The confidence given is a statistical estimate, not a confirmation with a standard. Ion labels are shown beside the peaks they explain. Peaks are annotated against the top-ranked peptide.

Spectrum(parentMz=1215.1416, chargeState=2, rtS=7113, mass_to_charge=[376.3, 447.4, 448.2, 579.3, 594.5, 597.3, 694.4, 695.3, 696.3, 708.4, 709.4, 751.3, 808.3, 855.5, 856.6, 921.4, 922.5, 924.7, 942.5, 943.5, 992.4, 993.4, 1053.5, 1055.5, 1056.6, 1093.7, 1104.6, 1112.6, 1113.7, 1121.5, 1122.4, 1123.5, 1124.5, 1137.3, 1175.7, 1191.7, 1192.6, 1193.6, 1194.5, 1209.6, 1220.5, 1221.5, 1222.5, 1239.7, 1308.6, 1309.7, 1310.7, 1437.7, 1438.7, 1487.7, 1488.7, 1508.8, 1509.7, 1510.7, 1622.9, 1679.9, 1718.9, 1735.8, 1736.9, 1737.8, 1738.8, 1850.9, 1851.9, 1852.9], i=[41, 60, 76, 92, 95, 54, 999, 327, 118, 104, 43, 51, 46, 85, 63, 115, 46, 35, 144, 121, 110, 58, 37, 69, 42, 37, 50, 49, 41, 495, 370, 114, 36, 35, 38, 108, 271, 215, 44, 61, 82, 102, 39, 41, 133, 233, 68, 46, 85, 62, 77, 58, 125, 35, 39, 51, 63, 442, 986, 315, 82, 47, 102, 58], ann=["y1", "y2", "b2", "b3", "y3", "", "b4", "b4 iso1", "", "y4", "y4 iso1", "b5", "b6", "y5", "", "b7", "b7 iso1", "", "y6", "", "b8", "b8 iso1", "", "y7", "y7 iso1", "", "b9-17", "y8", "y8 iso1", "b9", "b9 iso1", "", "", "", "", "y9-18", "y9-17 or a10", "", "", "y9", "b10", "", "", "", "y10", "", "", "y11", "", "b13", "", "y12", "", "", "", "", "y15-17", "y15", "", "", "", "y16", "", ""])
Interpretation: (+229.16)-SMMN(+0.98)GGLAEVPGLSFNFAK(+229.16) (prob. 0.99)
Formula: C103[13C]8H175N23[15N]2O31S2
Monoisotopic mass: 2428.2536 Da
Error: +6.2 ppm
Intensity explained: 60%
Protein: Peroxisomal multifunctional enzyme type 2 (Hsd17b4, P51660)
Measured neutral mass: 2428.269 Da
Residues whose order the peaks leave open: S1-M2

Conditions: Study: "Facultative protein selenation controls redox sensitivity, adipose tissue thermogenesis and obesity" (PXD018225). The specimen is from Mus musculus. Proteolysis: trypsin. Note that the data were acquired on LTQ Orbitrap Velos with CID fragmentation. Fragment tolerance: 0.5 m/z.